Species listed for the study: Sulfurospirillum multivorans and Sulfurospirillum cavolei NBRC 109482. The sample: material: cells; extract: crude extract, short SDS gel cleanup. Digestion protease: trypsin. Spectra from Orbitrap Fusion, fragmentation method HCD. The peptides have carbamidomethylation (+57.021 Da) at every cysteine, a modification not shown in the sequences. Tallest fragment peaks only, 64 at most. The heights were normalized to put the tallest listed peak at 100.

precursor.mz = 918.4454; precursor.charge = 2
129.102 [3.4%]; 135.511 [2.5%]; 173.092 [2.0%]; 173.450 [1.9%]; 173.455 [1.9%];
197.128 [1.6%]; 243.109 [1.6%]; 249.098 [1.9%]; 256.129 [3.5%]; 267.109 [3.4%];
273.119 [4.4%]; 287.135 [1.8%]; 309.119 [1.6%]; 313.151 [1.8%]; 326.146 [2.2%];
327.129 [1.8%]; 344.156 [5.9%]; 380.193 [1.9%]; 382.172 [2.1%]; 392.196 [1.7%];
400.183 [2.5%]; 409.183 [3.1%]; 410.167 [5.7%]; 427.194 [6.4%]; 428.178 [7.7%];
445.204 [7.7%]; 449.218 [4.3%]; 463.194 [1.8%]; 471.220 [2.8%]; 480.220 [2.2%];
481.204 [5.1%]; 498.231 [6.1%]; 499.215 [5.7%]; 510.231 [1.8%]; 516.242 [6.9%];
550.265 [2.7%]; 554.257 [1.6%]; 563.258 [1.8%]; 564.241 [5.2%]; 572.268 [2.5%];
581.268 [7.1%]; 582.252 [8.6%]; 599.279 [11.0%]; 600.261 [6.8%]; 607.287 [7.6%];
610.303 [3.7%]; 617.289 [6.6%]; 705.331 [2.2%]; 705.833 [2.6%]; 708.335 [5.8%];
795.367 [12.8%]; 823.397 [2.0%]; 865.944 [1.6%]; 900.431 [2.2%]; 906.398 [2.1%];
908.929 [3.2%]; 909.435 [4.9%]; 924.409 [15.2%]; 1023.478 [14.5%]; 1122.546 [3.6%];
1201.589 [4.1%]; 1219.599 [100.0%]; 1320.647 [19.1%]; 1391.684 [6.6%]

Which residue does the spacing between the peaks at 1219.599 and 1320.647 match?
Between the peaks lies a gap of 101.048, matching threonine (T), for which the residue mass is 101.048.

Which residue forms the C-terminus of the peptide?
K = lysine.

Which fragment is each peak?
* 129.102 = y1-18
* 173.092 = b2
* 197.128 = int PV
* 243.109 = int GNA
* 256.129 = b3-18
* 273.119 = int TGN
* 287.135 = int NAT
* 313.151 = b4-18
* 344.156 = int TGNA
* 392.196 = y4
* 427.194 = b5-18
* 428.178 = b5-17
* 445.204 = b5
* 449.218 = y5
* 498.231 = b6-18
* 499.215 = b6-17
* 516.242 = b6
* 550.265 = y6
* 599.279 = b7-18
* 600.261 = b7-17
* 607.287 = y7
* 610.303 = y13^2
* 617.289 = b7
* 708.335 = y8
* 795.367 = y9
* 823.397 = y18-18^2
* 906.398 = y10-18
* 909.435 = parent-18^2
* 924.409 = y10
* 1023.478 = y11
* 1122.546 = y12
* 1201.589 = y13-18
* 1219.599 = y13
* 1320.647 = y14
* 1391.684 = y15

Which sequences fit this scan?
{"ATTGNATPVVESTGTGGGMK": 0.99}

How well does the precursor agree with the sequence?
The theoretical m/z is 918.4438, which gives an error of +1.7 ppm.

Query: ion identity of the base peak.
At m/z 1219.599 the ion is y13, which denotes the last 13 residues (PVVESTGTGGGMK), charge 1+.